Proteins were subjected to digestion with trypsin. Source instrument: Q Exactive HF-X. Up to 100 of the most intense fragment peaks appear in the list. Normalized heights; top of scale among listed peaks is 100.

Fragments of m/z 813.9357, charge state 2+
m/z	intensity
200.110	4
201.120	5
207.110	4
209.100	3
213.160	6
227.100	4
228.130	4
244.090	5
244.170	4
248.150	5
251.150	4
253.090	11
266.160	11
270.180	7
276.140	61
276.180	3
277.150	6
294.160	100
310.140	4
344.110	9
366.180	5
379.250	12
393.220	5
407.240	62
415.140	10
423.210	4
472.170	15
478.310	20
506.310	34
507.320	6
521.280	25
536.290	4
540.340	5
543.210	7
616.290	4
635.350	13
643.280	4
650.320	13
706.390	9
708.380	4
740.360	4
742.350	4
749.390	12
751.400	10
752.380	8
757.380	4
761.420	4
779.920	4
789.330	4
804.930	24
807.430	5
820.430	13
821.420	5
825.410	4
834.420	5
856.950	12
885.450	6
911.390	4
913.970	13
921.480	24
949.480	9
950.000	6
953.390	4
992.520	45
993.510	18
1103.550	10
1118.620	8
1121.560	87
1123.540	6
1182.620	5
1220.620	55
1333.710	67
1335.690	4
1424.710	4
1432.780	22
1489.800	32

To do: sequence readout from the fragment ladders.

The neutral mass is 1625.857 Da for the 2+ precursor at m/z 813.9357.

With water plus a proton (19.018) as the starting point, the y ladder from the C-terminus reads:
y? 393.220: +374.202 = residues left unassigned
y? 521.280: +128.060 = Q
y? 650.320: +129.040 = E
y? 749.390: +99.070 = V
y? 820.430: +71.040 = A
y? 921.480: +101.050 = T
y? 992.520: +71.040 = A
y? 1121.560: +129.040 = E
y? 1220.620: +99.060 = V
y? 1333.710: +113.090 = L/I
y? 1432.780: +99.070 = V
y? 1489.800: +57.020 = G
The gap from the last y ion to the whole peptide (MH+) is 137.06, which corresponds to H

The b series is read from the N-terminus and starts from a proton (1.007):
b? 294.160: +293.153 = a gap that could be H + R
b? 407.240: +113.080 = L/I
b? 506.310: +99.070 = V
b? 635.350: +129.040 = E
b? 706.390: +71.040 = A
b? 807.430: +101.040 = T

These singly charged ions give only part of the sequence: HGVLVEATAVEQ[gap 374.202]. Any L could be I.

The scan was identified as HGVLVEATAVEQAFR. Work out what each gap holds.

374.202 = AFR (calculated 374.207)
Peptide mass: 1625.853 Da (calculated).

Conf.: 99%
Fragment annotation: y3 = 393.220; y4 = 521.280; y5 = 650.320; y6 = 749.390; y7 = 820.430; y8 = 921.480; y9 = 992.520; y10 = 1121.560; y11 = 1220.620; y12 = 1333.710; y13 = 1432.780; y14 = 1489.800; b3 = 294.160; b4 = 407.240; b5 = 506.310; b6 = 635.350; b7 = 706.390; b8 = 807.430; y10-H2O = 1103.550; y13-NH3(2+) = 708.380; b3-H2O = 276.140; a3 = 266.160; a5 = 478.310; precursor-H2O(2+) = 804.930; int(VL) = 213.160; int(GVL) = 270.180